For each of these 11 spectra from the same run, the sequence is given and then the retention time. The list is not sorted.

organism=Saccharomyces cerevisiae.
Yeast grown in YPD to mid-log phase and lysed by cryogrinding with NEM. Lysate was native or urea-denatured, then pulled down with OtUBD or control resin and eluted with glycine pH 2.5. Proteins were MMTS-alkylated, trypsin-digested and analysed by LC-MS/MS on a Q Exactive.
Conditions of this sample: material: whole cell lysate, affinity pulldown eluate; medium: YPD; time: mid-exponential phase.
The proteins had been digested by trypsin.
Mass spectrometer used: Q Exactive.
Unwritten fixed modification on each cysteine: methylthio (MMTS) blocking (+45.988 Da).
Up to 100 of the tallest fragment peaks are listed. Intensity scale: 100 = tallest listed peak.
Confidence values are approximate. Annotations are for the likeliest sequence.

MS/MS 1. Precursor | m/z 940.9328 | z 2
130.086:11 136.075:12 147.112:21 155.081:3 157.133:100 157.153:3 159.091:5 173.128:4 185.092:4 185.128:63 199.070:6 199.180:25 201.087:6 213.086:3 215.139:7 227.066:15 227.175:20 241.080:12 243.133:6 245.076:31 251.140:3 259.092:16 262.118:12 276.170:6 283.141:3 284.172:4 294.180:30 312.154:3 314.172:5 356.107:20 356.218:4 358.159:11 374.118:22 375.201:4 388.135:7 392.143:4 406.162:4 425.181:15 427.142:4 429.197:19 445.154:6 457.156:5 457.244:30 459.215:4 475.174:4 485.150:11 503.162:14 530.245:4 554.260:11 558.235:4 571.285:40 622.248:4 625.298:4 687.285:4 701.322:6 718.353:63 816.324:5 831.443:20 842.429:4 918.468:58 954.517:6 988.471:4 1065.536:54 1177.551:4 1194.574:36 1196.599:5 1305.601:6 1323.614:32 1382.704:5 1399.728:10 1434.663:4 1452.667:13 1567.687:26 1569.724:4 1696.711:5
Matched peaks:
147.112 y_1 +K
294.180 y_2 +F
457.244 y_3 +Y
571.285 y_4 +N
718.353 y_5 +F
831.443 y_6 +I
918.468 y_7 +S
1065.536 y_8 +F
1194.574 y_9 +E
1323.614 y_10 +E
1452.667 y_11 +E
1567.687 y_12 +D
185.128 b_2 +AL
314.172 b_3 +E
429.197 b_4 +D
558.235 b_5 +E
687.285 b_6 +E
816.324 b_7 +E
130.086 y_1-NH3
276.170 y_2-H2O
554.260 y_4-NH3
701.322 y_5-NH3
1177.551 y_9-NH3
1305.601 y_10-H2O
1434.663 y_11-H2O
157.133 a_2
530.245 a_5
215.139 internal LE-CO
227.066 internal ED-H2O
241.080 internal EE-H2O
243.133 internal LE
245.076 internal ED
259.092 internal EE
262.118 internal FN
356.107 internal EDE-H2O
358.159 internal LED
374.118 internal EDE
375.201 internal IFN
388.135 internal EEE
406.162 internal EEF
425.181 internal FNY
503.162 internal EDEE
136.075 imm Y
First choice: ALEDEEEFSIFNYFK, probability 0.99
tR = 162.2 min

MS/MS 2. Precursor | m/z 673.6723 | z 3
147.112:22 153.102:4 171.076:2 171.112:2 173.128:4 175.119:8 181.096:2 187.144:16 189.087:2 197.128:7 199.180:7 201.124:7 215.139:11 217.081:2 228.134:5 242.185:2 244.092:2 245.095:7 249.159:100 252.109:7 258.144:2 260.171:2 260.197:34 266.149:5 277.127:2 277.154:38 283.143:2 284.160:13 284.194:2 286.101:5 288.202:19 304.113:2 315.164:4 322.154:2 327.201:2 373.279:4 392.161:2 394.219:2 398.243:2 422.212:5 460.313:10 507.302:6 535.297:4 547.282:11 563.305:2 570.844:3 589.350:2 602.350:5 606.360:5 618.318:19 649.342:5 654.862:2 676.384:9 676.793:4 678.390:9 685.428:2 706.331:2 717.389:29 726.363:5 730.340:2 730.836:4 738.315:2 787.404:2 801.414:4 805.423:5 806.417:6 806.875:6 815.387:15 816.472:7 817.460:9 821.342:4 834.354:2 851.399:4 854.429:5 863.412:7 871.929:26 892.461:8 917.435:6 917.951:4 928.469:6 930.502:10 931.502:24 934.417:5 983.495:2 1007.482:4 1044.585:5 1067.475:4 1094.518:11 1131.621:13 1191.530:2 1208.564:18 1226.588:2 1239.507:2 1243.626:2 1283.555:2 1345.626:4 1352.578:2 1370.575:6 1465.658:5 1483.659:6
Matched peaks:
147.112 y_1 +K
260.197 y_2 +L
373.279 y_3 +I
187.144 y_3(2+)
460.313 y_4 +S
589.350 y_5 +E
676.384 y_6 +S
805.423 y_7 +E
892.461 y_8 +S
1007.482 y_9 +D
1094.518 y_10 +S
1208.564 y_11 +N
1345.626 y_12 +H
730.340 y_13(2+) +N
815.387 y_15(2+) +GL
871.929 y_16(2+) +L
928.469 y_17(2+) +L
277.154 b_2 +YL
242.185 y_2-H2O
1191.530 y_11-NH3
806.875 y_15-NH3(2+)
863.412 y_16-NH3(2+)
249.159 a_2
171.112 internal LG
173.128 internal SI-CO
189.087 internal SE-CO
201.124 internal SI
217.081 internal SE
228.134 internal LN
252.109 internal NH
284.194 internal LLG
286.101 internal SES-H2O
304.113 internal SES
422.212 internal GLNH
First choice: YLLGLNHNSDSESESILK, probability 0.99
tR = 106.5 min

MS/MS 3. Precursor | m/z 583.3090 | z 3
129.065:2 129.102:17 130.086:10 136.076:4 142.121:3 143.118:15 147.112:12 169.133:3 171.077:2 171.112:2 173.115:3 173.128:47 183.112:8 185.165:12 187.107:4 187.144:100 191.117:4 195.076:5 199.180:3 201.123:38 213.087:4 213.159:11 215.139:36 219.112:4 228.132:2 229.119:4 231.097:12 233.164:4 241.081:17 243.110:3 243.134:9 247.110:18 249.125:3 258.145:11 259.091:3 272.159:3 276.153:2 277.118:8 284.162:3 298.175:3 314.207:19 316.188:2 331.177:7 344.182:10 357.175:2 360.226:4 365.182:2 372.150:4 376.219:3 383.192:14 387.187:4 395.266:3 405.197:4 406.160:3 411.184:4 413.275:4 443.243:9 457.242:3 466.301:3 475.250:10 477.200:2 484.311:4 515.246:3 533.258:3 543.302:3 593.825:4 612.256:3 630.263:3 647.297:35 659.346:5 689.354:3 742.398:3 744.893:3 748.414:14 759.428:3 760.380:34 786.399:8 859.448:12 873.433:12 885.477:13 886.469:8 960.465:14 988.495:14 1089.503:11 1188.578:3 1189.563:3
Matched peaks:
147.112 y_1 +K
276.153 y_2 +E
405.197 y_3 +E
533.258 y_4 +Q
647.297 y_5 +N
760.380 y_6 +I
859.448 y_7 +V
988.495 y_8 +E
201.123 b_2 +SL
314.207 b_3 +L
413.275 b_4 +V
484.311 b_5 +A
129.102 y_1-H2O
130.086 y_1-NH3
258.145 y_2-H2O
387.187 y_3-H2O
515.246 y_4-H2O
183.112 b_2-H2O
395.266 b_4-H2O
466.301 b_5-H2O
173.128 a_2
372.150 internal NQE
406.160 internal FEE
477.200 internal AFEE
First choice: SLLVAFEEVINQEEK, probability 0.99
tR = 161.8 min

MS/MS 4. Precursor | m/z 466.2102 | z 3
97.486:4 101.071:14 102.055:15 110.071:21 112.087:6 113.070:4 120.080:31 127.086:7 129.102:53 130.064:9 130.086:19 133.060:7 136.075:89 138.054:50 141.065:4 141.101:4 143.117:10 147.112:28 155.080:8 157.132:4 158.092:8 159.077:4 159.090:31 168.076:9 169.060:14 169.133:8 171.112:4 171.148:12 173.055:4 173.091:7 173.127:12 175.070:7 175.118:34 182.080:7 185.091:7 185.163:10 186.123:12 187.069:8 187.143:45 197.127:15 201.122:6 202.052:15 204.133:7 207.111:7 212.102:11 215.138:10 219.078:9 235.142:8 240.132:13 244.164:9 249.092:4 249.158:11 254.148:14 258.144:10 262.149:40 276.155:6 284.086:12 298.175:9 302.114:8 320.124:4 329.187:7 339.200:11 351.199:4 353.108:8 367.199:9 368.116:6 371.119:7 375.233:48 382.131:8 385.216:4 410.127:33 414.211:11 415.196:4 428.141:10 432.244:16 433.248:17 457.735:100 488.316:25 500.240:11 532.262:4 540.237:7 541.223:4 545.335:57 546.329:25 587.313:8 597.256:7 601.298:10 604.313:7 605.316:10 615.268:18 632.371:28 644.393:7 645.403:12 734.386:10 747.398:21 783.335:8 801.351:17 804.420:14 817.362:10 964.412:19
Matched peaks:
147.112 y_1 +K
385.216 y_3 +HT
500.240 y_4 +D
615.268 y_5 +D
801.351 y_6 +W
964.412 y_7 +Y
219.078 b_2 +AM(+15.99)
320.124 b_3 +T
129.102 y_1-H2O
130.086 y_1-NH3
597.256 y_5-H2O
783.335 y_6-H2O
155.080 b_2-CH4SO
302.114 b_3-H2O
415.196 b_4-H2O
110.071 imm H
136.075 imm Y
159.090 imm W
First choice: AM(+15.99)TIYWDDHTK, probability 0.99
tR = 62.5 min

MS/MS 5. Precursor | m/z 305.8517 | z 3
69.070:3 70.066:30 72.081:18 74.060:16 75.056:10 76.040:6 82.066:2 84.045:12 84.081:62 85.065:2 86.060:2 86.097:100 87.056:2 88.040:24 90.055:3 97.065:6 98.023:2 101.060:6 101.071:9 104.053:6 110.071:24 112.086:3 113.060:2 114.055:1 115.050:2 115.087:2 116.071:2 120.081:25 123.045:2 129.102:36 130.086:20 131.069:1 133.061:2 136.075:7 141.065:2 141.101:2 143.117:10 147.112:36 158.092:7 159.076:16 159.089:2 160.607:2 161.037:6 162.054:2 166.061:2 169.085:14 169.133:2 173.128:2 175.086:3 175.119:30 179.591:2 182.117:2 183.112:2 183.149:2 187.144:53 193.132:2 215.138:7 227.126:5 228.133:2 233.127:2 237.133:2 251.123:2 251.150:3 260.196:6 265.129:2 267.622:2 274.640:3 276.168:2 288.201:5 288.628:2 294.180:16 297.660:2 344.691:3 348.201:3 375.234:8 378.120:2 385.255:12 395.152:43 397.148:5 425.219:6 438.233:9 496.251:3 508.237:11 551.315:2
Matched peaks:
147.112 y_1 +K
74.060 y_1(2+)
294.180 y_2 +F
438.233 y_4 +GS
551.315 y_5 +L
276.168 y_5(2+)
344.691 y_6(2+) +H
129.102 y_1-H2O
130.086 y_1-NH3
348.201 b_3-NH3
72.081 imm V
84.081 imm K-NH3
86.097 imm L/I
110.071 imm H
120.081 imm F
First choice: KVHLGSFK, probability 0.98
tR = 41.2 min

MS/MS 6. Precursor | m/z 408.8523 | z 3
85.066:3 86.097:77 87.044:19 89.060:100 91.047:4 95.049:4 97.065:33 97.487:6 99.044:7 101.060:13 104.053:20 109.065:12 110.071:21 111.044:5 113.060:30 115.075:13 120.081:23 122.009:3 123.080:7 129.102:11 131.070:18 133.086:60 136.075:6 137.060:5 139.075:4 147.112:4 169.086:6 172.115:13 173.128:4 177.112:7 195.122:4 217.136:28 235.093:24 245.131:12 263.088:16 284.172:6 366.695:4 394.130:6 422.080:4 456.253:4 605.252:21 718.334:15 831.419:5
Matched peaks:
147.112 y_1 +K
284.172 y_2 +H
456.253 y_4 +AT
605.252 y_5 +C
718.334 y_6 +I
831.419 y_7 +L
245.131 b_2 +MI
394.130 b_3 +C
129.102 y_1-H2O
217.136 a_2
86.097 imm L/I
104.053 imm M
110.071 imm H
First choice: MICLICATHK, probability 0.99
tR = 130.9 min

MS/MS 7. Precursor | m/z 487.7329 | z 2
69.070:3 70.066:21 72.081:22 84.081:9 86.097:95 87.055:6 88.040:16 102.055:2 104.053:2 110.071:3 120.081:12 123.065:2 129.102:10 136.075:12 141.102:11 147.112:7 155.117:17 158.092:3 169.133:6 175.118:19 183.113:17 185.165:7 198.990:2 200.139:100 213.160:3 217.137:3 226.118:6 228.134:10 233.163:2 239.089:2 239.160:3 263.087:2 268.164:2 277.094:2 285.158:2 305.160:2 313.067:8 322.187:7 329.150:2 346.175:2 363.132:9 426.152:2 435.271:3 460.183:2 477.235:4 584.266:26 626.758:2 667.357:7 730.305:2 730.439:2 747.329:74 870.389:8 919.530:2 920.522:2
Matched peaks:
175.118 y_1 +R
322.187 y_2 +F
435.271 y_3 +L
584.266 y_4 +C
747.329 y_5 +Y
228.134 b_2 +NI
158.092 y_1-NH3
305.160 y_2-NH3
730.305 y_5-NH3
87.055 a_1
200.139 a_2
263.087 internal CL
313.067 internal YC
426.152 internal IYC
86.097 imm L/I
120.081 imm F
136.075 imm Y
First choice: NIYCLFR, probability 0.99
tR = 133.5 min

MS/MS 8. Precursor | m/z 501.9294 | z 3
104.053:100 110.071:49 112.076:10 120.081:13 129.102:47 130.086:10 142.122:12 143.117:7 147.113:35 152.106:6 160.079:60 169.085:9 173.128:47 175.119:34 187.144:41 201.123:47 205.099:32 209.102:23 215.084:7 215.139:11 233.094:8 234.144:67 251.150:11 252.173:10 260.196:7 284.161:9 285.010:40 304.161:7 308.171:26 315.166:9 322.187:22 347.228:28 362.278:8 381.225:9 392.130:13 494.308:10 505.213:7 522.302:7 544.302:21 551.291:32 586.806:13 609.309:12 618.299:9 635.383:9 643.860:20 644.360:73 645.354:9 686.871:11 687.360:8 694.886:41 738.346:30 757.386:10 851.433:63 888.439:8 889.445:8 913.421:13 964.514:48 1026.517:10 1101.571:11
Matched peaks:
147.113 y_1 +K
234.144 y_2 +S
347.228 y_3 +L
609.309 y_5 +CL
738.346 y_6 +E
851.433 y_7 +I
964.514 y_8 +L
1101.571 y_9 +H
551.291 y_9(2+)
586.806 y_10(2+) +A
686.871 y_12(2+) +TV
233.094 b_2 +MT
129.102 y_1-H2O
130.086 y_1-NH3
215.084 b_2-H2O
205.099 a_2
173.128 internal TV-CO
201.123 internal TV
209.102 internal AH
251.150 internal HL
308.171 internal VAH
322.187 internal AHL
392.130 internal IEC
505.213 internal LIEC
104.053 imm M
110.071 imm H
First choice: MTVAHLIECLLSK, probability 0.99
tR = 166.2 min

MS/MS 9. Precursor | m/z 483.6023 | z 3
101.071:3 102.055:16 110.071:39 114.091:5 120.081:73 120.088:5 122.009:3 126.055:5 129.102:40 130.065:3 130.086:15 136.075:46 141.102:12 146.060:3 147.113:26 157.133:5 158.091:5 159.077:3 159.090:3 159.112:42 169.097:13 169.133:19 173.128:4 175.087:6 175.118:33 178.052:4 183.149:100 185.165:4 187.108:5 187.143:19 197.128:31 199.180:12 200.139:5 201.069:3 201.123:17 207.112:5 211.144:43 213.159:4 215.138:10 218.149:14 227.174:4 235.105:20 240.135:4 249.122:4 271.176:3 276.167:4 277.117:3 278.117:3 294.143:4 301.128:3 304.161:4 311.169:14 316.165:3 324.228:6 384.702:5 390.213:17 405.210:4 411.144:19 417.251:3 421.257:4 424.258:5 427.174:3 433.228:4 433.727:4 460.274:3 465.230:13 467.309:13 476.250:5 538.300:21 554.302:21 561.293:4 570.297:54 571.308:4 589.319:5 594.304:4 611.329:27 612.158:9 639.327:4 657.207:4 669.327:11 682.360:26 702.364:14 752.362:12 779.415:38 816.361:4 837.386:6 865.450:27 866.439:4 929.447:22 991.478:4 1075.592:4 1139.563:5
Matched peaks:
175.118 y_1 +R
304.161 y_2 +E
417.251 y_3 +I
554.302 y_4 +H
669.327 y_5 +D
816.361 y_6 +M(+15.99)
929.447 y_7 +L
465.230 y_7(2+)
570.297 y_9(2+) +PI
197.128 b_2 +VP
158.091 y_1-NH3
752.362 y_6-CH4SO
865.450 y_7-CH4SO
433.228 y_7-CH4SO(2+)
1075.592 y_9-CH4SO
538.300 y_9-CH4SO(2+)
561.293 y_9-H2O(2+)
169.133 a_2
324.228 internal LPI
102.055 imm E
110.071 imm H
433.727 y_7-CH4SO(2+) M+1
First choice: VPLPILM(+15.99)DHIER, probability 0.99
tR = 107.0 min

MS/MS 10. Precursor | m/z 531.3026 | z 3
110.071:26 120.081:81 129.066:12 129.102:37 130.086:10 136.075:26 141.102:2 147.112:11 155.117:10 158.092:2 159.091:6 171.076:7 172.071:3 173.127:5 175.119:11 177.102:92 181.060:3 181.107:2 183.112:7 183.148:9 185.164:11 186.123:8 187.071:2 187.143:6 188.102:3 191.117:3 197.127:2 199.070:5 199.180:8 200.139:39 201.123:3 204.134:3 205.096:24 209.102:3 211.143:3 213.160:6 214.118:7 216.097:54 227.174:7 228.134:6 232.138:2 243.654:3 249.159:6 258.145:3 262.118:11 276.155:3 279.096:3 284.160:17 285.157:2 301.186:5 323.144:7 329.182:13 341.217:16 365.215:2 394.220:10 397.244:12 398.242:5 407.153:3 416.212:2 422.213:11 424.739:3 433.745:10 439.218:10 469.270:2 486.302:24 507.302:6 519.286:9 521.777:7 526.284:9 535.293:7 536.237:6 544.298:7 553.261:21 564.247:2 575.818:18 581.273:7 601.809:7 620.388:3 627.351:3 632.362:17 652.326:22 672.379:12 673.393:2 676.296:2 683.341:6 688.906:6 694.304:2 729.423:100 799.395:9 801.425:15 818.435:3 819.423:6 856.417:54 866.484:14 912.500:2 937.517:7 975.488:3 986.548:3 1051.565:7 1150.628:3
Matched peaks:
175.119 y_1 +R
232.138 y_2 +G
519.286 y_5 +STV
632.362 y_6 +L
729.423 y_7 +P
365.215 y_7(2+)
866.484 y_8 +H
433.745 y_8(2+)
937.517 y_9 +A
1051.565 y_10 +N
526.284 y_10(2+)
1150.628 y_11 +V
575.818 y_11(2+)
688.906 y_13(2+) +LL
216.097 b_2 +TN
329.182 b_3 +L
158.092 y_1-NH3
424.739 y_8-H2O(2+)
199.070 b_2-NH3
188.102 a_2
301.186 a_3
258.145 internal TVG
323.144 internal NAH
341.217 internal NLL
398.242 internal LVNA
422.213 internal VNAH
110.071 imm H
First choice: TNLLVNAHPLSTVGR, probability 0.99
Likely also present: GFGFVNYEK (2+), giving y_1 147.112, b_2 205.096, b_3 262.118, y_2 276.155, y_3 439.218, y_4 553.261, y_5 652.326, y_6 799.395, y_7 856.417
tR = 94.6 min

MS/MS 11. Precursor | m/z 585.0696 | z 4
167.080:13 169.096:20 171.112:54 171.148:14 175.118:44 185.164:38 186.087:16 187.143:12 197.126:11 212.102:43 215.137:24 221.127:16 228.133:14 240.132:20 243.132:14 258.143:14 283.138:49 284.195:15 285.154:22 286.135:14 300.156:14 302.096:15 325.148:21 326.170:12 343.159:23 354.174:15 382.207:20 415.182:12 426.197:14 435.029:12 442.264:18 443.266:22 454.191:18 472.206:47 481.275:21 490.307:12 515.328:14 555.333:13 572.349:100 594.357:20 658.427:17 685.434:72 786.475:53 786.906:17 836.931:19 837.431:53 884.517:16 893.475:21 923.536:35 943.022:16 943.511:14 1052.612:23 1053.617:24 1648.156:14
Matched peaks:
175.118 y_1 +R
515.328 y_4 +NLI
572.349 y_5 +G
685.434 y_6 +L
786.475 y_7 +T
923.536 y_8 +H
836.931 y_14(2+)
893.475 y_15(2+) +I
169.096 b_2 +AP
283.138 b_3 +N
354.174 b_4 +A
285.154 internal NAV
382.207 internal PNAV
481.275 internal PNAVV
594.357 internal PNAVVI
First choice: APNAVVITFEKEDHTLGNLIR, probability 0.99
tR = 145.8 min